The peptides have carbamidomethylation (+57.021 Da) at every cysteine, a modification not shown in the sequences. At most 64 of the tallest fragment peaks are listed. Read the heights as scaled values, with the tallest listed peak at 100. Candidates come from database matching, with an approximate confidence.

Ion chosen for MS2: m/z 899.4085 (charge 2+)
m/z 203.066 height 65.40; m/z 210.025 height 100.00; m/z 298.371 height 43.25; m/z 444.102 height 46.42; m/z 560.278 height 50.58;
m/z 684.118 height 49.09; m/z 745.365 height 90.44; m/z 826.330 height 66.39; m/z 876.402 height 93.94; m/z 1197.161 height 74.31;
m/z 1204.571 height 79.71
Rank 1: DSIDYSQLMGQNNNAK
Chance of being right: 0.90
Modifications: none
Molecular formula: C73H116N22O29S
Neutral mass: 1796.802 Da
Order taken from the database: D1-S2, I3-Y5, S6-L8, G10-Q11, N12-K16
Peak annotations:
m/z 203.066 height 65.40 ann b2+; m/z 210.025 height 100.00 ann none; m/z 298.371 height 43.25 ann none; m/z 444.102 height 46.42 ann none; m/z 560.278 height 50.58 ann y5+;
m/z 684.118 height 49.09 ann none; m/z 745.365 height 90.44 ann y7+; m/z 826.330 height 66.39 ann none; m/z 876.402 height 93.94 ann y8+; m/z 1197.161 height 74.31 ann none;
m/z 1204.571 height 79.71 ann y11+

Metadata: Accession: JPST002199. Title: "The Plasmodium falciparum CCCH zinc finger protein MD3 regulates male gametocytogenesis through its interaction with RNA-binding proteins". Sample conditions: organism: Plasmodium falciparum. Protease for the digest: trypsin. Fragmentation was carried out by HCD.